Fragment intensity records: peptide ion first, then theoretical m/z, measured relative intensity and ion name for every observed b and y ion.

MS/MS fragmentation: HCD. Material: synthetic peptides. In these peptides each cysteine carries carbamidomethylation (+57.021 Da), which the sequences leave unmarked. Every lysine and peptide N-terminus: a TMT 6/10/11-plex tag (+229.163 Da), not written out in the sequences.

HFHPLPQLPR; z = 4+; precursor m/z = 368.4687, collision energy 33
136.589 ... 5% [y(2)²⁺]
175.119 ... 50% [y(1)]
184.118 ... 2% [b(1)²⁺]
272.172 ... 100% [y(2)]
305.687 ... 4% [y(5)²⁺]
326.182 ... 83% [b(3)²⁺]
367.229 ... 14% [b(1)]
374.708 ... 36% [b(4)²⁺]
385.256 ... 25% [y(3)]
431.250 ... 75% [b(5)²⁺]
479.777 ... 3% [b(6)²⁺]
513.314 ... 5% [y(4)]
514.298 ... 27% [b(2)]
543.806 ... 7% [b(7)²⁺]
610.367 ... 4% [y(5)]
651.356 ... 53% [b(3)]
861.493 ... 9% [b(5)]

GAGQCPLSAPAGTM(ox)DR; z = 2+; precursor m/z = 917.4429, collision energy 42
175.119 ... 100% [y(1)]
287.192 ... 41% [b(1)]
290.146 ... 19% [y(2)]
358.229 ... 38% [b(2)]
415.250 ... 40% [b(3)]
461.208 ... 1% [y(9)²⁺]
543.309 ... 68% [b(4)]
703.339 ... 71% [b(5)]
763.340 ... 3% [y(7)]
800.392 ... 5% [b(6)]
913.476 ... 17% [b(7)]
1000.508 ... 22% [b(8)]
1071.545 ... 13% [b(9)]
1296.657 ... 1% [b(12)]

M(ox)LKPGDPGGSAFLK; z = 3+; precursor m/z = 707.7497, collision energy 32
376.276 ... 10% [y(1)]
377.206 ... 2% [b(1)]
424.277 ... 7% [b(3)²⁺]
489.360 ... 7% [y(2)]
503.300 ... 5% [y(8)²⁺]
558.828 ... 100% [b(6)²⁺]
635.865 ... 1% [b(8)²⁺]
636.428 ... 7% [y(3)]
637.851 ... 2% [y(11)²⁺]
664.376 ... 1% [b(9)²⁺]
707.892 ... 23% [b(10)²⁺]
743.410 ... 2% [b(11)²⁺]
794.497 ... 3% [y(5)]
816.480 ... 3% [y(12)²⁺]
816.945 ... 3% [b(12)²⁺]
851.519 ... 4% [y(6)]
873.022 ... 3% [y(13)²⁺]
908.540 ... 3% [y(7)]
1005.593 ... 89% [y(8)]
1116.649 ... 3% [b(6)]
1274.694 ... 8% [y(11)]

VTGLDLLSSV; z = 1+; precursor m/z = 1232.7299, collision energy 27
329.239 ... 20% [b(1)]
430.286 ... 16% [b(2)]
487.308 ... 8% [b(3)]
600.392 ... 25% [b(4)]
715.419 ... 97% [b(5)]
828.503 ... 68% [b(6)]
904.499 ... 8% [y(9)]
941.587 ... 100% [b(7)]
1028.619 ... 45% [b(8)]
1115.651 ... 23% [b(9)]

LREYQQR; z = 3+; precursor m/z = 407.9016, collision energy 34
175.119 ... 100% [y(1)]
250.181 ... 19% [b(2)²⁺]
303.178 ... 30% [y(2)]
314.703 ... 12% [b(3)²⁺]
343.254 ... 16% [b(1)]
396.234 ... 21% [b(4)²⁺]
431.236 ... 23% [y(3)]
460.264 ... 34% [b(5)²⁺]
524.293 ... 35% [b(6)²⁺]
594.299 ... 32% [y(4)]
723.342 ... 14% [y(5)]

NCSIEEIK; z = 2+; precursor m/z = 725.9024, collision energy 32
344.213 ... 40% [b(1)]
376.276 ... 100% [y(1)]
489.360 ... 58% [y(2)]
504.244 ... 30% [b(2)]
591.276 ... 31% [b(3)]
618.402 ... 44% [y(3)]
704.360 ... 30% [b(4)]
747.445 ... 34% [y(4)]
833.402 ... 56% [b(5)]
860.529 ... 22% [y(5)]
947.561 ... 36% [y(6)]
962.445 ... 87% [b(6)]
1075.529 ... 50% [b(7)]
1107.592 ... 34% [y(7)]